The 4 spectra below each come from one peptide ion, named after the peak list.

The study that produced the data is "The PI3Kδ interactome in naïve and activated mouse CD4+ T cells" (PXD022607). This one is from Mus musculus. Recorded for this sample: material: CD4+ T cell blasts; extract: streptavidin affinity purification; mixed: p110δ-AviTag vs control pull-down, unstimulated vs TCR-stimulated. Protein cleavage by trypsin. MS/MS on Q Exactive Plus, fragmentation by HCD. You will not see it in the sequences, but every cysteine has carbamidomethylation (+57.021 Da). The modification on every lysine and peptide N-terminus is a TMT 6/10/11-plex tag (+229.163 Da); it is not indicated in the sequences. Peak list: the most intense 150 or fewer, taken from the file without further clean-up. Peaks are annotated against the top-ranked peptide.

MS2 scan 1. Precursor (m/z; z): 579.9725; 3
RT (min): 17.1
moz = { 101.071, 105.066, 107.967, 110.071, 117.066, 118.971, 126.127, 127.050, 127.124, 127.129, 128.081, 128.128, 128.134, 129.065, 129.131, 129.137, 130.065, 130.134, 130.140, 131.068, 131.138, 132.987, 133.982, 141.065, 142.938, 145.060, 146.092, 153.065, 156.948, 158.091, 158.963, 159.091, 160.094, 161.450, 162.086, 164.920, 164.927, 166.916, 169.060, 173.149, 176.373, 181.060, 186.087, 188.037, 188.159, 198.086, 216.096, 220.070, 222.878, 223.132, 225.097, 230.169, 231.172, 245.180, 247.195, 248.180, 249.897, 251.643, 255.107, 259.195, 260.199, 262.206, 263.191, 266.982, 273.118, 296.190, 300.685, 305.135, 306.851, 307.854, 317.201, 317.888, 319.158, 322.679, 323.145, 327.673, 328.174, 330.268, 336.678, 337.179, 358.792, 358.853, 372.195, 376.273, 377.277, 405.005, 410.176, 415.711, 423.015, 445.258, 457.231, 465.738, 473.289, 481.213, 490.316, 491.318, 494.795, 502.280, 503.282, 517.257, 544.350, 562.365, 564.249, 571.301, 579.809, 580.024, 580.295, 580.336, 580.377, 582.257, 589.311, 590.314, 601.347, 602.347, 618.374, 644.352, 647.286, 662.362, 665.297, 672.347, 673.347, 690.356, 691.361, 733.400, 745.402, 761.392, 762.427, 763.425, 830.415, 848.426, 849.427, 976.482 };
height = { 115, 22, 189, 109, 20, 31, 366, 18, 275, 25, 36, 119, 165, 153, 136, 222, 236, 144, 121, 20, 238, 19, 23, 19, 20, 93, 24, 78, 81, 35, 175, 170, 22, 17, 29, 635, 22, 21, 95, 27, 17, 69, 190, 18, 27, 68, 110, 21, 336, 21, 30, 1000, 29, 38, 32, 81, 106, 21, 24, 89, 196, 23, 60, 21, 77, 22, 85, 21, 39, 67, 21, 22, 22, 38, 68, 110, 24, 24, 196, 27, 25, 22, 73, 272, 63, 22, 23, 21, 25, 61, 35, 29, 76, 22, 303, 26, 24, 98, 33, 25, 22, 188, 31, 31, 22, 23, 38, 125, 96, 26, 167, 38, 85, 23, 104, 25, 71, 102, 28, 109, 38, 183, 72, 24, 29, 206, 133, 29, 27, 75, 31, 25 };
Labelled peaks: 101.071 Q immonium; 126.127 reporter ion; 127.124 reporter ion; 127.129 reporter ion; 128.128 reporter ion; 128.134 reporter ion; 129.131 reporter ion; 129.137 reporter ion; 130.134 reporter ion; 130.140 reporter ion; 131.138 reporter ion; 230.169 whole tag; 231.172 whole tag 13C; 255.107 int QGS-H2O; 273.118 int QGS; 317.201 b1; 376.273 y1; 377.277 y1 13C; 445.258 b2; 473.289 y2-NH3; 490.316 y2; 491.318 y2 13C; 502.280 b3; 503.282 b3 13C; 571.301 b4-H2O; 589.311 b4; 590.314 b4 13C; 601.347 y3-NH3; 602.347 y3-NH3 13C; 618.374 y3; 662.362 a5; 672.347 b5-H2O; 673.347 b5-H2O 13C; 690.356 b5; 691.361 b5 13C; 733.400 a6; 745.402 y5-NH3; 761.392 b6; 762.427 y5; 763.425 y5 13C; 830.415 b7-H2O; 848.426 b7; 849.427 b7 13C; 976.482 b8
Matches:
1. SQGSTASQGSQNK: 99%
Mods: only the fixed ones
Calculated monoisotopic mass: 1736.9059 Da
Mass error: -5.9 ppm
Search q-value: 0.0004
Order taken from the database: G9-S10

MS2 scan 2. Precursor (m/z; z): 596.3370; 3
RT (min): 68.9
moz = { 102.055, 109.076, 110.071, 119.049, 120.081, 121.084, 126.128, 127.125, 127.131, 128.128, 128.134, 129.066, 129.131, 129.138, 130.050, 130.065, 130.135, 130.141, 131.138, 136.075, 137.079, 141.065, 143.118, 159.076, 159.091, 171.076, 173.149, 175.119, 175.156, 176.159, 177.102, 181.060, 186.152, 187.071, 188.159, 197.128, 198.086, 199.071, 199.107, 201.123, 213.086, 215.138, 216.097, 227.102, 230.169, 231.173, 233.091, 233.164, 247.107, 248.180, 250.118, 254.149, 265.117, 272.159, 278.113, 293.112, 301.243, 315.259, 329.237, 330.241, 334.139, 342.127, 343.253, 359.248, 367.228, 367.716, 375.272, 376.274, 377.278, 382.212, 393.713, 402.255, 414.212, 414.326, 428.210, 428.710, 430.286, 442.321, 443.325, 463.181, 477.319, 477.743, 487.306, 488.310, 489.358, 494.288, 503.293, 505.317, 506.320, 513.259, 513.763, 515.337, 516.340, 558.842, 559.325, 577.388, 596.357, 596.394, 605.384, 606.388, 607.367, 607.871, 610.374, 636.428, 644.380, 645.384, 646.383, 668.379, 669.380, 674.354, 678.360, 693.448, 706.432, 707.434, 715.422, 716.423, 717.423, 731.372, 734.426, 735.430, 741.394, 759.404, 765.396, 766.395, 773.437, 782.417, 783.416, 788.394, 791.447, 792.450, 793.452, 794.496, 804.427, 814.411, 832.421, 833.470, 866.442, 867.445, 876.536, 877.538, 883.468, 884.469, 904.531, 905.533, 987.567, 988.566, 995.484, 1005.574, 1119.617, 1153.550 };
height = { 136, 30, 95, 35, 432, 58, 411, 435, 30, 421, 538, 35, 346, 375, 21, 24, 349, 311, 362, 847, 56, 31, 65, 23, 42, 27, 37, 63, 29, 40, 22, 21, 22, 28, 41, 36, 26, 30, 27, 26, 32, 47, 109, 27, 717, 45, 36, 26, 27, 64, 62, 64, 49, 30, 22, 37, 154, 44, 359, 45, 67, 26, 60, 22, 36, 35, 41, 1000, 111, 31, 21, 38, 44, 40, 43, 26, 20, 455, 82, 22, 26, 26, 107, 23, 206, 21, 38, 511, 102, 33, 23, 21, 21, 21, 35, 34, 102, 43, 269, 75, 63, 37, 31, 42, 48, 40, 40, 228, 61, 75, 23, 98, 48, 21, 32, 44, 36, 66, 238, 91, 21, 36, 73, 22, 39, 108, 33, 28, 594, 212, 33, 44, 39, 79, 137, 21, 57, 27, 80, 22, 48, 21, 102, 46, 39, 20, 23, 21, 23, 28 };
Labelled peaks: 102.055 E immonium; 126.128 reporter ion; 127.125 reporter ion; 127.131 reporter ion; 128.128 reporter ion; 128.134 reporter ion; 129.131 reporter ion; 129.138 reporter ion; 130.135 reporter ion; 130.141 reporter ion; 131.138 reporter ion; 136.075 Y immonium; 137.079 Y immonium 13C; 159.076 int EG-CO; 187.071 int EG; 197.128 int LT-H2O; 198.086 int TN-H2O; 215.138 int LT; 216.097 int TN; 230.169 whole tag; 231.173 whole tag 13C; 250.118 int NY-CO; 254.149 int GLT-H2O; 265.117 int YE-CO; 272.159 int GLT; 278.113 int NY; 293.112 int YE; 301.243 a1; 329.237 b1; 330.241 b1 13C; 359.248 y1-NH3; 376.274 y1; 377.278 y1 13C; 414.326 a2; 442.321 b2; 443.325 b2 13C; 487.306 y2-H2O; 488.310 y2-H2O 13C; 505.317 y2; 506.320 y2 13C; 577.388 a3; 605.384 b3; 606.388 b3 13C; 668.379 y3; 669.380 y3 13C; 706.432 a4; 707.434 a4 13C; 734.426 b4; 735.430 b4 13C; 765.396 y4-NH3; 766.395 y4-NH3 13C; 773.437 b5-H2O; 782.417 y4; 783.416 y4 13C; 791.447 b5; 792.450 b5 13C; 793.452 b5 13C2; 866.442 y5-NH3; 867.445 y5-NH3 13C; 876.536 a6; 877.538 a6 13C; 883.468 y5; 884.469 y5 13C; 904.531 b6; 905.533 b6 13C; 987.567 b7-H2O; 988.566 b7-H2O 13C; 1005.574 b7; 1119.617 b8
Matches:
1. VIYEGLTNYEK: 99%
Mods: only the fixed ones
Calculated monoisotopic mass: 1785.9918 Da
Mass error: -1.5 ppm
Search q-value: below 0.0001
Order taken from the database: none

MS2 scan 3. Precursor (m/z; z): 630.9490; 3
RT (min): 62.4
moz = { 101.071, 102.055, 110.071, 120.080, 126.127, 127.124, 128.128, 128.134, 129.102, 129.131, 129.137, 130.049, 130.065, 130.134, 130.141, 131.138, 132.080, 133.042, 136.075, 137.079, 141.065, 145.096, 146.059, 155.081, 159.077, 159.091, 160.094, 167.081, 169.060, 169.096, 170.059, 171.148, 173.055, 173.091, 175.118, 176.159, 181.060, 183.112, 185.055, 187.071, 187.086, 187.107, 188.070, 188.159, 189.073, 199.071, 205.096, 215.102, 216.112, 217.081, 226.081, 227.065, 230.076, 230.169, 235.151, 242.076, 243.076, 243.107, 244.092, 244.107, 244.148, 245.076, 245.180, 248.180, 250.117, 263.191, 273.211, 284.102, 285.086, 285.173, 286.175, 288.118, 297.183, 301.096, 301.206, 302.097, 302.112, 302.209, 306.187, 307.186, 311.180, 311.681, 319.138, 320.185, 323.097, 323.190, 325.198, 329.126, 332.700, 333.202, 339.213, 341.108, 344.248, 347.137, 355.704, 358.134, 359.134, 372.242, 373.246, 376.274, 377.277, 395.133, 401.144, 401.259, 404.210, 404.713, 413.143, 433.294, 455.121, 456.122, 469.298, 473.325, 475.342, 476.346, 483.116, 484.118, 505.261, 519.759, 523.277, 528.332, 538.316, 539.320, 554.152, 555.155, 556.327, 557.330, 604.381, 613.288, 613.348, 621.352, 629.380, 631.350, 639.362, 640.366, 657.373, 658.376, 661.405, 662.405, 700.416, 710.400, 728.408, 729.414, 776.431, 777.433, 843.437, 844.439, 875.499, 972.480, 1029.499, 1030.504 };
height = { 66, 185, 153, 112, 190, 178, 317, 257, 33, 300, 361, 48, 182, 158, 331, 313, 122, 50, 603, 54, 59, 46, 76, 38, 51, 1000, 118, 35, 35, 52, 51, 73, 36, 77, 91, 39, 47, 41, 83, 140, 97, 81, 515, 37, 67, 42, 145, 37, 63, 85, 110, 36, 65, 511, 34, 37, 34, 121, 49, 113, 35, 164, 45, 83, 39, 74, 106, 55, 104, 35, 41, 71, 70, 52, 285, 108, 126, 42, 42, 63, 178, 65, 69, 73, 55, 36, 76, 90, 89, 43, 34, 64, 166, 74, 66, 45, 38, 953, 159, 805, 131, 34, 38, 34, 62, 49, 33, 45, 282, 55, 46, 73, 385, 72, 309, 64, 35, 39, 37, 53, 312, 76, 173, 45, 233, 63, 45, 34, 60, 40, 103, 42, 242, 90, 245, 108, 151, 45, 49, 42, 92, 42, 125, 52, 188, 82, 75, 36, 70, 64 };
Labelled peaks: 101.071 Q immonium; 102.055 E immonium; 126.127 reporter ion; 127.124 reporter ion; 128.128 reporter ion; 128.134 reporter ion; 129.131 reporter ion; 129.137 reporter ion; 130.134 reporter ion; 130.141 reporter ion; 131.138 reporter ion; 159.091 W immonium; 160.094 W immonium 13C; 187.086 y1-H2O; 205.096 y1; 230.169 whole tag; 273.211 a1; 288.118 int TAD; 301.206 b1; 302.097 int DEG; 302.112 y2-NH3; 302.209 b1 13C; 319.138 y2; 344.248 a2; 358.134 int DNQ; 359.134 int GWD; 372.242 b2; 373.246 b2 13C; 469.298 b3; 528.332 a4; 538.316 b4-H2O; 539.320 b4-H2O 13C; 556.327 b4; 557.330 b4 13C; 629.380 a5; 639.362 b5-H2O; 640.366 b5-H2O 13C; 657.373 b5; 658.376 b5 13C; 700.416 a6; 710.400 b6-H2O; 728.408 b6; 729.414 b6 13C; 843.437 b7; 844.439 b7 13C; 972.480 b8; 1029.499 b9; 1030.504 b9 13C
Matches:
1. AAPSTADEGWDNQNW: 99%
Mods: only the fixed ones
Calculated monoisotopic mass: 1889.8383 Da
Mass error: -6.9 ppm
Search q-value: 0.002
Order taken from the database: W10-Q13

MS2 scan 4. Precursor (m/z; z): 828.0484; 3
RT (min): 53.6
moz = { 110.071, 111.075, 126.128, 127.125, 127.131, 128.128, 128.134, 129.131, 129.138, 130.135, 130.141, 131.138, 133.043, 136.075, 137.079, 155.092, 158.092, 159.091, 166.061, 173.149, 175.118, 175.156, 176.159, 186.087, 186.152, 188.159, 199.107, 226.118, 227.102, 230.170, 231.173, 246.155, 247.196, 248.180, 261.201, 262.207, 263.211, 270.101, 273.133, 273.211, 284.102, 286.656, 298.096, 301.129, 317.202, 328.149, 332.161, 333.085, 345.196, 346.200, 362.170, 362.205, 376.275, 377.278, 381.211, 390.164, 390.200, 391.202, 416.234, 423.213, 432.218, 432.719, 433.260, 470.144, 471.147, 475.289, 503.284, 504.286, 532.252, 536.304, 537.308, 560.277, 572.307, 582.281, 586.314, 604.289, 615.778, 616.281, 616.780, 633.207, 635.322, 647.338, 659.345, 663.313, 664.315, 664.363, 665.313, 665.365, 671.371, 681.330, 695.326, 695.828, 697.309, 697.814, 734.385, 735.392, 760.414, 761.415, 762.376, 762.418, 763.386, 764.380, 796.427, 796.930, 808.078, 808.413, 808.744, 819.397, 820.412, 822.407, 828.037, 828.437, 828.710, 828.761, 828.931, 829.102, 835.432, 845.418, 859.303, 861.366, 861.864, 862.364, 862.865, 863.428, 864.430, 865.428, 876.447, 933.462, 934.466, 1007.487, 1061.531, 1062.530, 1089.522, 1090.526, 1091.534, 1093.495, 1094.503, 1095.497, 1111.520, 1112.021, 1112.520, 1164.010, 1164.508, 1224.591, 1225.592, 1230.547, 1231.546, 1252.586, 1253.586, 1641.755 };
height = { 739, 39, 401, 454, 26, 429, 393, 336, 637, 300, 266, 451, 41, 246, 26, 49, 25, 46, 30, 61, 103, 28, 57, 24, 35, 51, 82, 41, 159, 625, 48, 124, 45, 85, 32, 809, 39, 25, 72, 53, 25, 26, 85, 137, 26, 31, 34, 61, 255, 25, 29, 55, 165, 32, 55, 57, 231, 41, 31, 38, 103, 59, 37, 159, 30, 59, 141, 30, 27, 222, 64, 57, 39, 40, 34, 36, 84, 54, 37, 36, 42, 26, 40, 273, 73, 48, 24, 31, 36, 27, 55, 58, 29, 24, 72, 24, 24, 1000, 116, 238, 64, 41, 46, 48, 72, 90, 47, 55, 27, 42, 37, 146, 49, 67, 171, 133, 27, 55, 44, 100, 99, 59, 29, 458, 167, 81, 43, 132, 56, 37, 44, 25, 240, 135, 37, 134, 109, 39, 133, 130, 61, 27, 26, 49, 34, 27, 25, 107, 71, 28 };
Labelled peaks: 110.071 H immonium; 111.075 H immonium 13C; 126.128 reporter ion; 127.125 reporter ion; 127.131 reporter ion; 128.128 reporter ion; 128.134 reporter ion; 129.131 reporter ion; 129.138 reporter ion; 130.135 reporter ion; 130.141 reporter ion; 131.138 reporter ion; 133.043 C(cam) immonium; 136.075 Y immonium; 137.079 Y immonium 13C; 199.107 int TP; 226.118 int PQ; 227.102 int PE; 230.170 whole tag; 231.173 whole tag 13C; 270.101 int HC-CO; 273.133 int YH-CO; 298.096 int HC; 301.129 int YH; 328.149 int TPE; 333.085 int CGD; 362.205 a1; 376.275 y1; 377.278 y1 13C; 381.211 y4++; 390.164 int PEY; 390.200 b1; 391.202 b1 13C; 470.144 int HCGD; 471.147 int HCGD 13C; 475.289 a2; 503.284 b2; 504.286 b2 13C; 536.304 y2; 537.308 y2 13C; 615.778 y8++; 616.281 y8++ 13C; 616.780 y8++ 13C2; 635.322 a3; 647.338 y3-NH3; 663.313 b3; 664.315 b3 13C; 664.363 y3; 665.313 b3 13C2; 665.365 y3 13C; 695.326 b9++; 695.828 b9++ 13C; 697.309 y9++; 697.814 y9++ 13C; 734.385 a4; 735.392 a4 13C; 761.415 y4; 762.376 b4; 762.418 y4 13C; 763.386 b4 13C; 835.432 a5; 845.418 b5-H2O; 861.366 b12++; 861.864 b12++ 13C; 862.364 b12++ 13C2; 862.865 b12++ 13C3; 863.428 b5; 864.430 b5 13C; 865.428 b5 13C2; 876.447 y5; 933.462 y6; 934.466 y6 13C; 1061.531 a7; 1062.530 a7 13C; 1089.522 b7; 1090.526 b7 13C; 1091.534 b7 13C2; 1093.495 y7; 1094.503 y7 13C; 1095.497 y7 13C2; 1224.591 a8; 1225.592 a8 13C; 1230.547 y8; 1231.546 y8 13C; 1252.586 b8; 1253.586 b8 13C
Matches:
1. CICVTPEYHCGDPQCK: 99%
Mods: only the fixed ones
Calculated monoisotopic mass: 2481.1315 Da
Mass error: -3.3 ppm
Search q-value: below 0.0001
Order taken from the database: P6-E7